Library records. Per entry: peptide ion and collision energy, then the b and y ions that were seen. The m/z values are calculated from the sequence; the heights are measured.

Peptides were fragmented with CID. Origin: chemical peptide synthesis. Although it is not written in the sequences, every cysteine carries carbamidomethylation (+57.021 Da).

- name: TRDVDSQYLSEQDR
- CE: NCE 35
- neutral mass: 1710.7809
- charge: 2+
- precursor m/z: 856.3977
#Product m/z;relative abundance;ion
258.156;17;b2
290.146;7;y2
373.183;79;b3
418.204;75;y3
472.251;28;b4
483.220;4;b8++
547.247;23;y4
563.262;2;y9++
583.278;4;b10++
587.278;791;b5
634.279;94;y5
647.799;1;b11++
670.310;3;y11++
674.310;20;b6
727.823;3;y12++
747.363;62;y6
769.342;6;b13++
802.369;45;b7
805.874;22;y13++
910.427;77;y7
965.432;54;b8
1038.485;32;y8
1078.516;84;b9
1125.517;1000;y9
1165.548;27;b10
1240.544;71;y10
1294.591;108;b11
1339.612;82;y11
1422.650;21;b12
1454.639;73;y12
1537.677;212;b13

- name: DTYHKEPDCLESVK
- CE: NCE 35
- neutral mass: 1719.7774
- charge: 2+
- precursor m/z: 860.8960
#Product m/z;relative abundance;ion
246.181;5;y2
333.213;71;y3
380.145;3;b3
436.201;1;b7++
462.256;38;y4
474.229;4;y8++
493.714;4;b8++
517.204;230;b4
538.750;4;y9++
573.730;3;b9++
575.340;27;y5
602.798;17;y10++
630.272;34;b10++
645.299;287;b5
671.327;276;y11++
694.793;51;b11++
735.371;378;y6
738.309;103;b12++
752.859;164;y12++
774.342;467;b6
787.843;196;b13++
803.383;626;y13++
850.398;28;y7
871.394;21;b7
947.450;1000;y8
986.421;201;b8
1076.493;644;y9
1146.452;22;b9
1204.588;405;y10
1259.536;36;b10
1341.647;40;y11
1388.579;80;b11
1475.611;17;b12
1504.710;2;y12
1574.679;17;b13

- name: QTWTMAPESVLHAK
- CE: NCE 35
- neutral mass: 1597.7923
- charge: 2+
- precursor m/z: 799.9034
#Product m/z;relative abundance;ion
230.114;4;b2
355.209;53;y3
392.222;2;y7++
416.193;19;b3
440.748;9;y8++
468.293;63;y4
476.267;6;y9++
517.241;34;b4
541.787;15;y10++
567.361;23;y5
592.311;31;y11++
648.281;46;b5
654.393;74;y6
685.350;214;y12++
691.332;32;b12++
719.318;121;b6
726.851;62;b13++
735.874;41;y13++
880.489;1000;y8
945.413;7;b8
951.526;522;y9
1032.446;14;b9
1082.566;180;y10
1131.514;14;b10
1183.614;139;y11
1244.598;18;b11
1369.693;67;y12
1381.657;28;b12
1452.694;24;b13
1470.741;6;y13

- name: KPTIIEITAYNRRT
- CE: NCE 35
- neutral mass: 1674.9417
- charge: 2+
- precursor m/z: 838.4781
#Product m/z;relative abundance;ion
276.167;41;y2
327.203;21;b3
398.252;5;b7++
432.268;12;y3
440.287;73;b4
441.233;34;y7++
484.295;15;b9++
497.775;21;y8++
546.311;31;y4
553.371;113;b5
562.296;11;y9++
565.826;18;b10++
675.380;191;y11++
682.413;187;b6
709.374;60;y5
725.904;359;y12++
774.431;385;y13++
778.949;1000;b13++
780.411;246;y6
795.497;207;b7
881.459;39;y7
896.545;68;b8
967.582;73;b9
994.543;205;y8
1123.585;69;y9
1130.646;55;b10
1236.670;62;y10
1244.688;50;b11
1349.754;27;y11
1400.790;106;b12
1450.801;7;y12
1547.854;12;y13

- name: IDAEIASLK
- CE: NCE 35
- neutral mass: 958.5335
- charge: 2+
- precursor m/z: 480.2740
#Product m/z;relative abundance;ion
147.113;7;y1
229.118;333;b2
260.197;18;y2
266.179;1;y5++
300.155;57;b3
330.700;1;y6++
347.229;106;y3
366.219;24;y7++
418.266;182;y4
423.732;2;y8++
429.198;97;b4
531.350;229;y5
542.282;61;b5
613.319;68;b6
660.393;163;y6
700.351;8;b7
731.430;1000;y7
813.435;21;b8
846.457;280;y8

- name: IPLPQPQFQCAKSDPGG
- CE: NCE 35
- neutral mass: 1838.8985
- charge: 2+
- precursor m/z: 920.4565
#Product m/z;relative abundance;ion
324.228;18;b3
345.140;20;y4
396.171;1;y8++
421.281;5;b4
432.173;6;y5
460.201;5;y9++
549.340;63;b5
560.267;42;y6
631.305;16;y7
646.290;73;y12++
646.392;73;b6
710.320;14;y13++
748.390;42;b13++
758.846;457;y14++
774.451;43;b7
791.335;41;y8
805.903;1000;b14++
815.388;130;y15++
854.430;64;b15++
863.914;126;y16++
882.941;24;b16++
919.394;1;y9
1049.578;35;b9
1066.462;32;y10
1194.521;7;y11
1209.609;27;b10
1280.646;54;b11
1291.574;144;y12
1408.741;22;b12
1419.632;8;y13
1495.773;11;b13
1516.685;51;y14
1610.800;57;b14
1629.769;11;y15
1707.852;1;b15
1726.822;1;y16

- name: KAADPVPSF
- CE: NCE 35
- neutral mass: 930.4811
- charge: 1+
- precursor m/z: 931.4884
#Product m/z;relative abundance;ion
271.176;11;b3
350.171;563;y3
386.203;349;b4
449.239;23;y4
483.256;17;b5
546.292;356;y5
582.325;1000;b6
661.319;39;y6
679.377;31;b7
732.356;14;y7
766.409;128;b8
803.393;20;y8

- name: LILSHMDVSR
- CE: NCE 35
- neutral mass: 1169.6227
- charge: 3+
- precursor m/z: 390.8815
#Product m/z;relative abundance;ion
175.119;4;y1
181.113;1;y3++
227.175;166;b2
262.151;3;y2
282.679;1;b5++
304.147;2;y5++
340.259;10;b3
348.199;1;b6++
361.219;6;y3
372.677;54;y6++
405.713;1;b7++
416.193;90;y7++
427.292;1;b4
455.247;5;b8++
472.735;1000;y8++
476.246;7;y4
498.763;5;b9++
529.277;60;y9++
564.350;1;b5
607.287;10;y5
695.391;1;b6
744.346;2;y6
810.418;1;b7
831.378;1;y7

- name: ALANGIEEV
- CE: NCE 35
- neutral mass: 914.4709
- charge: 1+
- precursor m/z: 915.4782
#Product m/z;relative abundance;ion
370.208;23;b4
376.171;41;y3
427.230;41;b5
489.255;35;y4
540.314;288;b6
546.277;68;y5
660.320;423;y6
669.357;345;b7
731.357;420;y7
798.399;1000;b8
844.441;11;y8

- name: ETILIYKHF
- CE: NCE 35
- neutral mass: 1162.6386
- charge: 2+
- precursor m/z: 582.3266
#Product m/z;relative abundance;ion
166.086;24;y1
231.098;179;b2
303.145;775;y2
344.182;294;b3
354.197;24;y5++
431.240;213;y3
431.258;213;b7++
457.266;344;b4
467.281;555;y7++
499.787;676;b8++
517.805;357;y8++
570.350;143;b5
594.303;918;y4
707.388;1000;y5
733.413;75;b6
820.472;787;y6
861.508;41;b7
933.556;169;y7
998.567;35;b8
1034.603;4;y8

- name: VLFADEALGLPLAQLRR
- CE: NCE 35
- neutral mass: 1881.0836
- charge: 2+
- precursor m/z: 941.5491
#Product m/z;relative abundance;ion
331.220;3;y2
360.228;10;b3
431.265;8;b4
444.304;2;y3
512.325;34;y9++
546.292;11;b5
568.867;27;y10++
572.363;18;y4
604.385;221;y11++
643.400;13;y5
668.907;1000;y12++
675.335;12;b6
726.420;33;y13++
746.372;43;b7
756.484;7;y6
761.939;18;y14++
835.473;65;y15++
853.537;119;y7
854.493;42;b16++
859.456;13;b8
892.015;32;y16++
916.477;47;b9
966.621;18;y8
1023.642;51;y9
1029.562;24;b10
1126.614;8;b11
1136.726;13;y10
1207.763;18;y11
1239.698;3;b12
1310.735;1;b13
1336.806;6;y12
1438.794;4;b14
1451.833;7;y13
1522.870;3;y14
1669.938;1;y15
1707.979;83;b16